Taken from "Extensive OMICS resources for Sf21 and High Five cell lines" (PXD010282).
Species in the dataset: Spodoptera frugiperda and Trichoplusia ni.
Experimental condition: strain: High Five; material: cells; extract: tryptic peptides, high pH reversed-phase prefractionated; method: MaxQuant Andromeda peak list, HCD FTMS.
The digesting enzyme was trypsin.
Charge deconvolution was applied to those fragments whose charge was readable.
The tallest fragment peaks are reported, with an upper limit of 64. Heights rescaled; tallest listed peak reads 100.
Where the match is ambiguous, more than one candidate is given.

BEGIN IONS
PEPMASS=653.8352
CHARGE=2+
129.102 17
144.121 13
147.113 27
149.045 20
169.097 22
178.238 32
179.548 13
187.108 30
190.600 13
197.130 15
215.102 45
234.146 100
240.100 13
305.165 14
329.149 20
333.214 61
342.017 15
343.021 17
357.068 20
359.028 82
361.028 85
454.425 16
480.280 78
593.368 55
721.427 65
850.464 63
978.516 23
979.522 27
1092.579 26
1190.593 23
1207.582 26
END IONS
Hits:
1. VN[Deamidated]NQEQLFVSK, high
Mods: deamidation on N2 | Chemical formula: C57H91N15O20 | Precursor error: -0.5 ppm | Bond coverage: 10 of 10 | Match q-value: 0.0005 | Precursor neutral mass: 1305.656 Da
Assigned peaks:
- y1, 147.113
- y2, 234.146
- y3, 333.214
- y4, 480.280
- y5, 593.368
- y6, 721.427
- y7, 850.464
- y8, 978.516
- y9, 1092.579
- y10, 1207.582
- b2, 215.102
- b3, 329.149
- y1-H2O, 129.102
- y10-NH3, 1190.593
- a2, 187.108
- y8 isotope, 979.522